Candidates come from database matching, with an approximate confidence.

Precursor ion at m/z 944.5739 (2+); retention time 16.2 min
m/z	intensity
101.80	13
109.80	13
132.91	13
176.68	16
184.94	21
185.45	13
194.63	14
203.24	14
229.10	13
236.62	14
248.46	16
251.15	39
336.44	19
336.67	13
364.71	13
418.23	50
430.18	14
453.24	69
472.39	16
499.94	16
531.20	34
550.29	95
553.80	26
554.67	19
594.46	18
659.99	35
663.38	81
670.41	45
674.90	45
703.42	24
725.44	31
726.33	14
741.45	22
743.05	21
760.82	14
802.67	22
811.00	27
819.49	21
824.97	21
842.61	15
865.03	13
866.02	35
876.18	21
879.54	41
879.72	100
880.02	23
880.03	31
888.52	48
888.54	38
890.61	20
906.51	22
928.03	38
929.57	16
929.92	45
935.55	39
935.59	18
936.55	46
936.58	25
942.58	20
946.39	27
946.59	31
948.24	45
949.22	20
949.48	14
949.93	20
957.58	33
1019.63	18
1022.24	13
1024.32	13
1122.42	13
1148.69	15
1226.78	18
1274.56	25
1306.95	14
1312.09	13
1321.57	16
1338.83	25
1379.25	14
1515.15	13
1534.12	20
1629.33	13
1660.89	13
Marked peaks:
453.24,y4
550.29,y5
663.38,y6
906.51,y8
741.45,b6
1338.83,b11
251.15,y2-H2O
935.55,precursor-H2O++
Interpretation: KILEEKKLSRLPPSHL
How sure: 90%
Mods: none
Error: +1.4 ppm
Intensity explained: 18%
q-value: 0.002

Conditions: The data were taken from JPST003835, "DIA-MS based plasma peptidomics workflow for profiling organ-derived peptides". This one is from Mus musculus. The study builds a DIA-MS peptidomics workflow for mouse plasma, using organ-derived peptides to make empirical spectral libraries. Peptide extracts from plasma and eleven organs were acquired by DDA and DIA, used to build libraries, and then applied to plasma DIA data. Protease digestion: not performed. The spectra were recorded on timsTOF HT.